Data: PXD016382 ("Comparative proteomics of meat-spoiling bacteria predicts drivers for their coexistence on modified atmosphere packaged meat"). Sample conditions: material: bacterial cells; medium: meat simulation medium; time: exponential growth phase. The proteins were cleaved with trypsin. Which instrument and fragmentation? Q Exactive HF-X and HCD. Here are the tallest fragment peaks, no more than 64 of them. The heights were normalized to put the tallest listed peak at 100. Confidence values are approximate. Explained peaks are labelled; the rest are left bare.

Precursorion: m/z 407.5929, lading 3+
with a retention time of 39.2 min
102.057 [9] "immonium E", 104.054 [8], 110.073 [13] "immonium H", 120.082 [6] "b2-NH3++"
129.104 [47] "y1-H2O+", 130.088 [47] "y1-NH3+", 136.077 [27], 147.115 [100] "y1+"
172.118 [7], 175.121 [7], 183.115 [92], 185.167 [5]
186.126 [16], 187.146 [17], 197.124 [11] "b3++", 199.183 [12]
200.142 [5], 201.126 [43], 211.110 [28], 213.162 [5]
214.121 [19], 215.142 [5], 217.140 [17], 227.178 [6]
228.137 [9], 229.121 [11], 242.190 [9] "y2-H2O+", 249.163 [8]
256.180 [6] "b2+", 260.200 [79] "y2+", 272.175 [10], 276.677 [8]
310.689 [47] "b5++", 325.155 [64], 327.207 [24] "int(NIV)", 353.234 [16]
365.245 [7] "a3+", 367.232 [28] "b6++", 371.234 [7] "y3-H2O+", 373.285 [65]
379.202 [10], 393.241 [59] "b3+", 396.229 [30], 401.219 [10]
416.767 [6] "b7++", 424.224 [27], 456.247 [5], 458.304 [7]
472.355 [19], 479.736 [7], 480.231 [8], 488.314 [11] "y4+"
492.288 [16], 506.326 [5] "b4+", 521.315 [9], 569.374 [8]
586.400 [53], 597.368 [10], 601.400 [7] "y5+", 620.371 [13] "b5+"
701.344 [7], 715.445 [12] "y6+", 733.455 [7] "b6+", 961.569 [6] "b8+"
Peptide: RVHINIVEIK [0.99]
Mods: none | Formula: C55H97N17O14 | Error: +13.7 ppm | Bonds covered: 8 of 9 | Measured neutral mass: 1219.757 Da